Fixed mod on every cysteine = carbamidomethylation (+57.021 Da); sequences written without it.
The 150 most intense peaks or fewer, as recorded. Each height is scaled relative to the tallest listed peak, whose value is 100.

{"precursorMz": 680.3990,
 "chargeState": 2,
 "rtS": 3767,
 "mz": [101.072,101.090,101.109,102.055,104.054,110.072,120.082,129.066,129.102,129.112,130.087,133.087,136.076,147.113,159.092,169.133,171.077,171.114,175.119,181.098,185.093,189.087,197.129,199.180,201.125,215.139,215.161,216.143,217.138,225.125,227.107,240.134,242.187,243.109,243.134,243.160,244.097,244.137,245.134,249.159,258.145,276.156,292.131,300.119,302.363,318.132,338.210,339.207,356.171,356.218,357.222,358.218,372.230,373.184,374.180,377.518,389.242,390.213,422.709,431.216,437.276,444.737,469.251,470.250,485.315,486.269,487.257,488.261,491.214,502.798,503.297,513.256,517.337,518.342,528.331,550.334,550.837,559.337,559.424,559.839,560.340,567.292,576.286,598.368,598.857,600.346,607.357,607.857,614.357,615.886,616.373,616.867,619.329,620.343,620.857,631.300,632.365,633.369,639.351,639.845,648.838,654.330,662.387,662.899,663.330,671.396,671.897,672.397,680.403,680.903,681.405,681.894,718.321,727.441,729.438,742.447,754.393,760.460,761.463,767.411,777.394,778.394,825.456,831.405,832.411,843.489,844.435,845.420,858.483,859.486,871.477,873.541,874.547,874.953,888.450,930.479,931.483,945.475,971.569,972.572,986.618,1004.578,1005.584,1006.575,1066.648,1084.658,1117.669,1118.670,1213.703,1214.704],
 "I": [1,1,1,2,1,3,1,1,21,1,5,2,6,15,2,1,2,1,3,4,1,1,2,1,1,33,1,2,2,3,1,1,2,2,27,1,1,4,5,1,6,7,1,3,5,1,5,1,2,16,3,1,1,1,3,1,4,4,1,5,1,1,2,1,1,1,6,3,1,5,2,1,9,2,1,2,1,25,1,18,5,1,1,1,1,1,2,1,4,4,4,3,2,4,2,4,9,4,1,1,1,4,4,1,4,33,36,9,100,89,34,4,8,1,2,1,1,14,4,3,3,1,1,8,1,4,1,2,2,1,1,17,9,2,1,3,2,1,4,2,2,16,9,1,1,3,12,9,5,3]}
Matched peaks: 147.11 (y1+ +K), 276.16 (y2+ +E), 389.24 (y3+ +L), 517.34 (y4+ +K), 632.37 (y5+ +D), 760.46 (y6+ +K), 873.54 (y7+ +L), 437.28 (y7++), 1004.58 (y8+ +M), 502.80 (y8++), 1117.67 (y9+ +L), 559.34 (y9++), 615.89 (y10++ +I), 243.13 (b2+ +EI), 356.22 (b3+ +L), 487.26 (b4+ +M), 600.35 (b5+ +L), 971.57 (b8+ +KDK), 1084.66 (b9+ +L), 1213.70 (b10+ +E), 607.36 (b10++), 129.10 (y1-H2O+), 130.09 (y1-NH3+), 258.15 (y2-H2O+), 614.36 (y5-H2O+), 742.45 (y6-H2O+), 550.33 (y9-H2O++), 225.13 (b2-H2O+), 338.21 (b3-H2O+), 469.25 (b4-H2O+), 825.46 (b7-H2O+), 1066.65 (b9-H2O+), 102.06 (a1+), 215.14 (a2+), 671.40 (parent-H2O++), 671.90 (parent-NH3++), 680.40 (parent++), 217.14 (internal LM-CO), 242.19 (internal LK), 245.13 (internal LM), 358.22 (internal ILM), 101.11 (imm K), 104.05 (imm M), 216.14 (a2+ isotope), 244.14 (b2+ isotope), 357.22 (b3+ isotope), 470.25 (b4-H2O+ isotope), 488.26 (b4+ isotope), 503.30 (y8++ isotope), 518.34 (y4+ isotope), 550.84 (y9-H2O++ isotope), 559.84 (y9++ isotope), 560.34 (y9++ 2nd isotope), 607.86 (b10++ isotope), 633.37 (y5+ isotope), 672.40 (parent-NH3++ isotope), 680.90 (parent++ isotope), 681.41 (parent++ 2nd isotope), 761.46 (y6+ isotope), 874.55 (y7+ isotope), 972.57 (b8+ isotope), 1005.58 (y8+ isotope), 1118.67 (y9+ isotope), 1214.70 (b10+ isotope)
Candidate peptides: {"EILMLKDKLEK": "almost certain"}
Molecular formula: C61H110N14O18S | Theoretical neutral mass: 1358.7843 Da | Explained intensity: 80% | From protein: Serine/threonine-protein kinase MRCK beta (CDC42BPB, Q9Y5S2) | Taxon: Homo sapiens | Measured neutral mass: 1358.783 Da | Stretches of unproven order: none

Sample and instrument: Sample: Homo sapiens. Recorded for this sample: material: cultured breast cancer cells. Peptides were produced with trypsin as the protease. Fragmentation: HCD.